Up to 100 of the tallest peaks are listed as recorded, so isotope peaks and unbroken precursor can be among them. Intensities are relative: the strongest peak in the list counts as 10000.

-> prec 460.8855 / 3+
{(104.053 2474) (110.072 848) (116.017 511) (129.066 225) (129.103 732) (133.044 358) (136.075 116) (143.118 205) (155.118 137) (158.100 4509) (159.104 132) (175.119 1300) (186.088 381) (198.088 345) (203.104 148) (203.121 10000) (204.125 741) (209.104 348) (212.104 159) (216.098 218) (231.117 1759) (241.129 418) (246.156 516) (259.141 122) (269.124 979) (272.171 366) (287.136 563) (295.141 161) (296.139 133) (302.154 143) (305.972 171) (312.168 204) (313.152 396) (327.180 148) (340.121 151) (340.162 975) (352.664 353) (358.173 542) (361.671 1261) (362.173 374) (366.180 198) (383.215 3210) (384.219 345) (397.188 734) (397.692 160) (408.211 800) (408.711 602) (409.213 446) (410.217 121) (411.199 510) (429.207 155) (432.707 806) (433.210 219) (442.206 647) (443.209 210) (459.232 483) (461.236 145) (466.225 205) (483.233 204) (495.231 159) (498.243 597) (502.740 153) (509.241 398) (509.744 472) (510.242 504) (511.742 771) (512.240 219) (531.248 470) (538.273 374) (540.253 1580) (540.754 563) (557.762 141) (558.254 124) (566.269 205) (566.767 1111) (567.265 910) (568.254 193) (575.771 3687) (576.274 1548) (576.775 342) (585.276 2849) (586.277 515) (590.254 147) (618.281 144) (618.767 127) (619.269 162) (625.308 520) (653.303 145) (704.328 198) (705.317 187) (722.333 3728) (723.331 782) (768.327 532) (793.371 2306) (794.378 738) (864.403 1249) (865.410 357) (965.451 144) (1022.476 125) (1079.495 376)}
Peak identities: 104.053 is immonium M; 110.072 is immonium H; 129.066 is int. AG; 175.119 is y(1)+; 186.088 is int. AGG; 198.088 is int. GGT-H2O; 203.121 is a(2)+; 204.125 is a(2)+ isotope; 209.104 is int. AH; 216.098 is int. GGT; 231.117 is b(2)+; 246.156 is y(2)+; 287.136 is int. AGGT; 302.154 is b(3)+; 352.664 is y(6)-H2O++; 361.671 is y(6)++; 362.173 is y(6)++ isotope; 383.215 is y(3)+; 384.219 is y(3)+ isotope; 397.188 is y(7)++; 397.692 is y(7)++ isotope; 432.707 is y(8)++; 433.210 is y(8)++ isotope; 442.206 is b(10)++; 483.233 is y(9)++; 498.243 is y(4)+; 502.740 is y(10)-H2O++; 511.742 is y(10)++; 512.240 is y(10)++ isotope; 531.248 is y(11)-H2O++; 540.253 is y(11)++; 540.754 is y(11)++ isotope; 566.767 is y(12)-H2O++; 567.265 is y(12)-H2O++ isotope; 568.254 is b(12)++; 575.771 is y(12)++; 576.274 is y(12)++ isotope; 576.775 is y(12)++ 2nd isotope; 585.276 is y(5)+; 586.277 is y(5)+ isotope; 625.308 is y(13)++; 704.328 is y(6)-H2O+; 722.333 is y(6)+; 723.331 is y(6)+ isotope; 793.371 is y(7)+; 794.378 is y(7)+ isotope; 864.403 is y(8)+; 865.410 is y(8)+ isotope; 965.451 is y(9)+; 1022.476 is y(10)+; 1079.495 is y(11)+
Best hit: MVAGGTAAHSDHAR, 99%
PTMs: none; Formula: C55H89N21O19S; Monoisotopic mass: 1379.6364 Da; Error: -1.3 ppm; Explained intensity: 74%; Backbone bonds with an ion: 13 of 13; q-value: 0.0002; Neutral mass: 1379.635 Da

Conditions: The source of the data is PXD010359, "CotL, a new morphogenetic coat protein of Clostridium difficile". Sample from Clostridioides difficile 630. Sample conditions: strain: 630; material: spores; extract: total spore proteins, urea 8 M. Cleavage enzyme: trypsin. Fragmentation by HCD; spectra measured on Q Exactive HF.